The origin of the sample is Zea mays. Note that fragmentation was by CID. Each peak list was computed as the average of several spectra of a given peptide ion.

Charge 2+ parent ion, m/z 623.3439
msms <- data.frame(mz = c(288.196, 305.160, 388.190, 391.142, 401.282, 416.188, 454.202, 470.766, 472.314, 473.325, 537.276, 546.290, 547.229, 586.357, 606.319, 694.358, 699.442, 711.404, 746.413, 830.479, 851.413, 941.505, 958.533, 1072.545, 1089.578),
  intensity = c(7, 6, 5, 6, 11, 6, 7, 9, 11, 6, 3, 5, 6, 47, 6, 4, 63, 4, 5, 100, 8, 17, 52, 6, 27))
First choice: GVMQMLNAIIR, probability 99%
PTMs: none
Explained intensity: 87%
Order not fixed by the main ion series: G1-V2, I10-R11
Assignments: 288.20 is y2, 388.19 is a4, 391.14 is int. MQM, 401.28 is y3, 416.19 is b4, 472.31 is y4, 473.33 is y4 13C, 547.23 is b5, 586.36 is y5, 699.44 is y6, 830.48 is y7, 941.51 is y8-NH3, 958.53 is y8, 1072.55 is y9-NH3, 1089.58 is y9